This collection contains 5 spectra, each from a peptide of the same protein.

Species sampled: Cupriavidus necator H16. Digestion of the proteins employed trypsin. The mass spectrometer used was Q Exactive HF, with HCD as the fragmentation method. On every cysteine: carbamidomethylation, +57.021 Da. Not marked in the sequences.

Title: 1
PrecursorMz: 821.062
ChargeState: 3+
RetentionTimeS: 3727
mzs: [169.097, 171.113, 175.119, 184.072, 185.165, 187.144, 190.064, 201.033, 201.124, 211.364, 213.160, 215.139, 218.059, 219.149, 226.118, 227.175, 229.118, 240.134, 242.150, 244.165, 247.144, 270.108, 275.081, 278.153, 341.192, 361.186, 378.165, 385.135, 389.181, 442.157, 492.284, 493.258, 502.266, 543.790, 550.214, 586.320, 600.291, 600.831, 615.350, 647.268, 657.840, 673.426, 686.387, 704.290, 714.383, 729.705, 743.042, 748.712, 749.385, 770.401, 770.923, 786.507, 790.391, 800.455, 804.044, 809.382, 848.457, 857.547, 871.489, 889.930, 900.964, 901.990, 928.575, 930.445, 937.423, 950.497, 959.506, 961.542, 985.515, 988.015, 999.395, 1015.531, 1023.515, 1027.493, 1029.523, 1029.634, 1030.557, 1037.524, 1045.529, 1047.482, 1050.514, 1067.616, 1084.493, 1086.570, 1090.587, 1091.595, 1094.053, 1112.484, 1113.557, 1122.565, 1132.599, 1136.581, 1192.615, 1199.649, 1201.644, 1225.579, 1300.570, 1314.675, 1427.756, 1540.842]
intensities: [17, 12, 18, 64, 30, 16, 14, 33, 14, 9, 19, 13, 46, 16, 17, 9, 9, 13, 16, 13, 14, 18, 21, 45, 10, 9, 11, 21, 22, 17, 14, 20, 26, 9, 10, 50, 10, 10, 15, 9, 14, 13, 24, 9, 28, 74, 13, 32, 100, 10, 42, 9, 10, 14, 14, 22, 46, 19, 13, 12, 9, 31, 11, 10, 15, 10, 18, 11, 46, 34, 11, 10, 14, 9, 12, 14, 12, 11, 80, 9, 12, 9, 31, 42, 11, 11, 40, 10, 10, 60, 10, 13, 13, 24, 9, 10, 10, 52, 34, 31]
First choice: GCGPN(deam)GDYVLLDLTHVGAETIMK
How sure: 99%
Peak labels:
- 185.165: int(VL-CO)
- 187.144: int(LT-CO)
- 190.064: a2
- 201.124: int(LD-CO)
- 213.160: int(VL)
- 215.139: int(LT)
- 218.059: b2
- 227.175: int(LL)
- 229.118: int(LD)
- 270.108: int(GPN(deam))
- 275.081: b3
- 278.153: y2
- 378.165: int(DYV)
- 385.135: int(PN(deam)GD)
- 492.284: y4
- 493.258: y9 2+
- 543.790: y10 2+
- 647.268: int(PN(deam)GDYV)
- 657.840: y12 2+
- 714.383: y13 2+
- 729.705: y20 3+
- 748.712: y21 3+
- 749.385: y7
- 770.923: y14 2+
- 848.457: y8
- 901.990: y16 2+
- 950.497: y17-H2O 2+
- 959.506: y17 2+
- 985.515: y9
- 988.015: y18 2+
- 1045.529: y19 2+
- 1086.570: y10
- 1094.053: y20 2+
- 1113.557: y21-H2O 2+
- 1122.565: y21 2+
- 1199.649: y11
- 1314.675: y12
- 1427.756: y13
- 1540.842: y14

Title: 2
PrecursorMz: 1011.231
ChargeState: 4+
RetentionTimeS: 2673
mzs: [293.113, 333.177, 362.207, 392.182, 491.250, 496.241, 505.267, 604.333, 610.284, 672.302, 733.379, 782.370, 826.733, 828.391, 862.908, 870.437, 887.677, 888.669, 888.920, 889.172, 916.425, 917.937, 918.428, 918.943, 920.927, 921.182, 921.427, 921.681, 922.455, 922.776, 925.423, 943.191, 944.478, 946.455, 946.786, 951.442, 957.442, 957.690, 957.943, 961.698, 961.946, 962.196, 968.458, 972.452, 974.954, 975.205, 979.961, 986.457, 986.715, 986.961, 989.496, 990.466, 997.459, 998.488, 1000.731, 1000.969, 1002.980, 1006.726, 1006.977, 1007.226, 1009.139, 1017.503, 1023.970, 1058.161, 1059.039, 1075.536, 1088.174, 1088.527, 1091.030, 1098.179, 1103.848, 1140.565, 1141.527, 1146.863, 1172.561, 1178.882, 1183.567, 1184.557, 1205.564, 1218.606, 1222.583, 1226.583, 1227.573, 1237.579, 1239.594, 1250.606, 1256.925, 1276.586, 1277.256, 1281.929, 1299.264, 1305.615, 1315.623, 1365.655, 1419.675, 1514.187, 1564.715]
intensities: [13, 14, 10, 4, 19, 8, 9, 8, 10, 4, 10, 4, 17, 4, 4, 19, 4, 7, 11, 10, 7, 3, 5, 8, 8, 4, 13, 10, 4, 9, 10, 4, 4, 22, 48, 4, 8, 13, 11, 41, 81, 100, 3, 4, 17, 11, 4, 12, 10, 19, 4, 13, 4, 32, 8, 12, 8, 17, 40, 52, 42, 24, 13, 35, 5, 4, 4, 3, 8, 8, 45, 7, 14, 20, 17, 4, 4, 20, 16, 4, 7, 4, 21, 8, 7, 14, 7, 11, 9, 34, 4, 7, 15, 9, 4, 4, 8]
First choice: VVYELEHFGMPFDRNPDGTIYQRPFGGHTANYGEK
How sure: 99%
Peak labels:
- 293.113: int(YE)
- 333.177: y3
- 362.207: b3
- 392.182: int(VYE)
- 491.250: b4
- 496.241: y4
- 505.267: int(VYEL)
- 604.333: b5
- 610.284: y5
- 733.379: b6
- 782.370: y7
- 826.733: y22 3+
- 862.908: y15 2+
- 870.437: b7
- 917.937: b15 2+
- 920.927: y32 4+
- 921.182: y32 4+ isotope
- 921.427: y32 4+ 2nd isotope
- 921.681: y32 4+ 3rd isotope
- 946.455: y25 3+
- 946.786: y25 3+ isotope
- 957.943: b16-NH3 2+
- 961.698: y33 4+
- 961.946: y33 4+ isotope
- 962.196: y33 4+ 2nd isotope
- 986.457: y34 4+
- 986.715: y34 4+ isotope
- 986.961: y34 4+ 2nd isotope
- 998.488: y18 2+
- 1006.726: parent-H2O 4+
- 1006.977: parent-NH3 4+
- 1007.226: parent-NH3 4+ isotope
- 1009.139: y27 3+
- 1017.503: b8
- 1023.970: b17 2+
- 1058.161: y28 3+
- 1103.848: y29 3+
- 1146.863: y30 3+
- 1184.557: y31 3+
- 1205.564: b10
- 1227.573: y32 3+
- 1239.594: y22 2+
- 1281.929: y33 3+
- 1299.264: b34 3+
- 1564.715: b13

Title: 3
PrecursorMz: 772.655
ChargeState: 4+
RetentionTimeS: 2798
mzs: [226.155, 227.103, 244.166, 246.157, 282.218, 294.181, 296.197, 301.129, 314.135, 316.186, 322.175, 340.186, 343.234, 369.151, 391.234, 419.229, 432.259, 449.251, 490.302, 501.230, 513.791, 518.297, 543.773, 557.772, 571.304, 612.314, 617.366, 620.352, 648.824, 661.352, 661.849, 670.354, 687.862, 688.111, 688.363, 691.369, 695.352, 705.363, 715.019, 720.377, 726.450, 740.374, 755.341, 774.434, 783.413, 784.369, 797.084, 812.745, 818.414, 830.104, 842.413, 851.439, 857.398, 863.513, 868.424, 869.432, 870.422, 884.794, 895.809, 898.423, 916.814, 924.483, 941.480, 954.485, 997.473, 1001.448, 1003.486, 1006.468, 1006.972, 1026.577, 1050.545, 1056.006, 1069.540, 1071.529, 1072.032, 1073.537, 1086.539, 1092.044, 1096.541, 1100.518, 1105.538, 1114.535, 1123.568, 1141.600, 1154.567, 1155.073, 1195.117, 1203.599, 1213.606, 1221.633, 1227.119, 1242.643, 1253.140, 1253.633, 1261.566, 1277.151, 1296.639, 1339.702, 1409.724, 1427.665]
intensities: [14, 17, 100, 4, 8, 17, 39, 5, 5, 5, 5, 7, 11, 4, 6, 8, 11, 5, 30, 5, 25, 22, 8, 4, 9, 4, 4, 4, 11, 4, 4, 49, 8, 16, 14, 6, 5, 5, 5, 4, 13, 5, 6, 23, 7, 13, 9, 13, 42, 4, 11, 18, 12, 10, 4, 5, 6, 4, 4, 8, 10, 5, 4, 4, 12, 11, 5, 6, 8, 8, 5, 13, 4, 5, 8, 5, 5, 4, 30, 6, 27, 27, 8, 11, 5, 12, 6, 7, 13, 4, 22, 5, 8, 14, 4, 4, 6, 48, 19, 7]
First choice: EPIPVVPTIHYQM(ox)GGIPTN(deam)YHGQVVVPK
How sure: 99%
Peak labels:
- 226.155: y2-H2O
- 227.103: b2
- 244.166: y2
- 296.197: int(PVV)
- 301.129: int(HY)
- 314.135: int(PTN(deam))
- 322.175: b3-H2O
- 340.186: b3
- 343.234: y3
- 419.229: b4-H2O
- 432.259: y8 2+
- 449.251: int(PTIH)
- 513.791: y9 2+
- 518.297: b5-H2O
- 571.304: y10 2+
- 612.314: int(PTIHY)
- 617.366: b6-H2O
- 661.352: y12-H2O 2+
- 661.849: y12-H2O 2+ isotope
- 670.354: y12 2+
- 687.862: y25 4+
- 688.111: y25 4+ isotope
- 688.363: y25 4+ 2nd isotope
- 726.450: y7
- 740.374: int(PTIHYQ)
- 818.414: b15 2+
- 851.439: y23 3+
- 863.513: y8
- 916.814: y25 3+
- 1026.577: y9
- 1071.529: y19 2+
- 1072.032: y19 2+ isotope
- 1141.600: y10
- 1195.117: y22-CH4SO 2+
- 1227.119: y22 2+
- 1242.643: y11
- 1339.702: y12

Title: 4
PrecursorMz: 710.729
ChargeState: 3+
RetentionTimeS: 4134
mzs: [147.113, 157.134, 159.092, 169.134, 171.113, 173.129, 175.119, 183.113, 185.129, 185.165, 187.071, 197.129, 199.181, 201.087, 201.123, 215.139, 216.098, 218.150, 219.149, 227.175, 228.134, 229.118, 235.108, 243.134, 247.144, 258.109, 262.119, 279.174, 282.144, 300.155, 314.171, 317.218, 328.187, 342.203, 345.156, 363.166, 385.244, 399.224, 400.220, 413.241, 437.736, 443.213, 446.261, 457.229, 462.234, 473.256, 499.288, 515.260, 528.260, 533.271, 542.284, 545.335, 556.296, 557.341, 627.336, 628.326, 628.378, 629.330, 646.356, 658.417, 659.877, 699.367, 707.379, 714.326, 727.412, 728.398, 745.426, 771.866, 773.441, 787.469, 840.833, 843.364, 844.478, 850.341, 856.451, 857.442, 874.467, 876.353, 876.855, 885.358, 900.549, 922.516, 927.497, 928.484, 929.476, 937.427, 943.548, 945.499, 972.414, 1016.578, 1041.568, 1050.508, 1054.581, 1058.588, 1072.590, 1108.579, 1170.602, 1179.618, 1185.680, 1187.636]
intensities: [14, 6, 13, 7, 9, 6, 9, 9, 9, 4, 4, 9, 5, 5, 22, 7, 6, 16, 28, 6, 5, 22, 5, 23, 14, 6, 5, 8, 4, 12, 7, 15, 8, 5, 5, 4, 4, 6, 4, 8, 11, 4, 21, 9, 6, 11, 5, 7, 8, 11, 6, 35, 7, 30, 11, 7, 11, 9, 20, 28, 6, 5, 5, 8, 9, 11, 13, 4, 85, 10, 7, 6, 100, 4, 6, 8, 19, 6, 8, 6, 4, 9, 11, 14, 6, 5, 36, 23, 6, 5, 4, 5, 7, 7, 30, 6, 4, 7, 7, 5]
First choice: VFNTALVEALEVAN(deam)LVEVAK
How sure: 99%
Peak labels:
- 147.113: y1
- 157.134: int(AL-CO)
- 171.113: int(VA)
- 185.129: int(AL)
- 187.071: int(AN(deam))
- 201.087: int(EA)
- 201.123: y2-NH3
- 215.139: int(LE-CO)
- 216.098: int(NT)
- 218.150: y2
- 219.149: a2
- 229.118: int(VE)
- 243.134: int(LE)
- 247.144: b2
- 262.119: int(FN)
- 282.144: int(VEA-H2O)
- 300.155: int(VEA)
- 314.171: int(EAL)
- 317.218: y3
- 328.187: int(N(deam)LV)
- 342.203: int(LVE)
- 345.156: int(FNT-H2O)
- 363.166: int(FNT)
- 385.244: int(TALV)
- 399.224: int(VAN(deam)L)
- 400.220: int(NTAL)
- 413.241: int(ALVE)
- 443.213: int(EALE)
- 446.261: y4
- 457.229: int(N(deam)LVE)
- 462.234: b4
- 515.260: b5-H2O
- 533.271: b5
- 545.335: y5
- 629.330: b6-NH3
- 646.356: b6
- 658.417: y6
- 727.412: b7-H2O
- 728.398: b7-NH3
- 745.426: b7
- 773.441: y7
- 844.478: y8
- 856.451: b8-H2O
- 857.442: b8-NH3
- 874.467: b8
- 927.497: b9-H2O
- 928.484: b9-NH3
- 943.548: y9
- 945.499: b9
- 1041.568: b10-NH3
- 1054.581: y10-H2O
- 1058.588: b10
- 1072.590: y10
- 1170.602: b11-NH3
- 1185.680: y11
- 1187.636: b11

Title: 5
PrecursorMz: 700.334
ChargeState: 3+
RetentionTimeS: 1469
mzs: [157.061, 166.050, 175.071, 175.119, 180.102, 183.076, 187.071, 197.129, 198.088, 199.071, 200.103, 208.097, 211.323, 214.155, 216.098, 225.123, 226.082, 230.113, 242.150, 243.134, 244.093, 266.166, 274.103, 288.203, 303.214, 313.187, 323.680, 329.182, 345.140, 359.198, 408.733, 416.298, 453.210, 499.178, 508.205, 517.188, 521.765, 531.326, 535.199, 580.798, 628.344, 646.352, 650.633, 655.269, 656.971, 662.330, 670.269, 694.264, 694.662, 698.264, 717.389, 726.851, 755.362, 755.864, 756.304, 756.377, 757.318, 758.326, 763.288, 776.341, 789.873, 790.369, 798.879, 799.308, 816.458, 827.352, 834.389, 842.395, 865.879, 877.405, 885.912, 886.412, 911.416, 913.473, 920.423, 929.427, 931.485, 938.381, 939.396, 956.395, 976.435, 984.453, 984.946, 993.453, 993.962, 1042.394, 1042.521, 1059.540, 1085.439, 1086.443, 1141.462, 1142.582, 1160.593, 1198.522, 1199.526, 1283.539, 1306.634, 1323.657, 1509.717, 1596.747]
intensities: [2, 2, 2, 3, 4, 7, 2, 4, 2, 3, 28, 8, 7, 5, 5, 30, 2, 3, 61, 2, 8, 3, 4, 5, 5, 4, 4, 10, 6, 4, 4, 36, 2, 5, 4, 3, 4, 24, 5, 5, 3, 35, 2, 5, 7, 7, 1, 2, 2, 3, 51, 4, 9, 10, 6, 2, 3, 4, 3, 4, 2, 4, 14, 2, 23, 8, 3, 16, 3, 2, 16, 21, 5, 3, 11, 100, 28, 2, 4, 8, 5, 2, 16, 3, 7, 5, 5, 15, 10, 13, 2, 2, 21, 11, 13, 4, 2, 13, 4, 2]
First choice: LQSSSSGEYTQDVAN(deam)DIRK
How sure: 99%
Peak labels:
- 157.061: int(SS-H2O)
- 175.071: int(SS)
- 187.071: int(GE)
- 198.088: int(QS-H2O)
- 214.155: a2
- 216.098: int(QS)
- 225.123: b2-NH3
- 230.113: int(TQ)
- 242.150: b2
- 244.093: int(QD)
- 266.166: y4 2+
- 274.103: int(SGE)
- 303.214: y2
- 323.680: y5 2+
- 329.182: b3
- 345.140: int(TQD)
- 359.198: y6 2+
- 408.733: y7 2+
- 416.298: y3
- 508.205: int(YTQD)
- 521.765: y9-NH3 2+
- 531.326: y4
- 580.798: y10 2+
- 628.344: y5-H2O
- 646.352: y5
- 662.330: y11 2+
- 694.662: parent-NH3 3+
- 717.389: y6
- 726.851: y12 2+
- 755.362: y13 2+
- 755.864: y13 2+ isotope
- 758.326: b8-H2O
- 776.341: b8
- 789.873: y14-H2O 2+
- 790.369: y14-NH3 2+
- 798.879: y14 2+
- 816.458: y7
- 842.395: y15 2+
- 877.405: y16-NH3 2+
- 885.912: y16 2+
- 886.412: y16 2+ isotope
- 913.473: y8-H2O
- 920.423: y17-H2O 2+
- 929.427: y17 2+
- 931.485: y8
- 984.453: y18-H2O 2+
- 984.946: y18-NH3 2+
- 993.453: y18 2+
- 993.962: y18 2+ isotope
- 1042.521: y9-NH3
- 1059.540: y9
- 1142.582: y10-H2O
- 1160.593: y10
- 1283.539: b12
- 1306.634: y11-NH3
- 1323.657: y11
- 1509.717: y13
- 1596.747: y14

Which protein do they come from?
Succinate dehydrogenase flavoprotein subunit (sdhA, Q0K8F9).

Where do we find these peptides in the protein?
VVYELEHFGMPFDRNPDGTIYQRPFGGHTANYGEK (100-134), GCGPNGDYVLLDLTHVGAETIMK (307-329), EPIPVVPTIHYQMGGIPTNYHGQVVVPK (349-376), LQSSSSGEYTQDVANDIRK (451-469), VFNTALVEALEVANLVEVAK (509-528).

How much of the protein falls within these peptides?
They cover 125 of 592 residues (21%).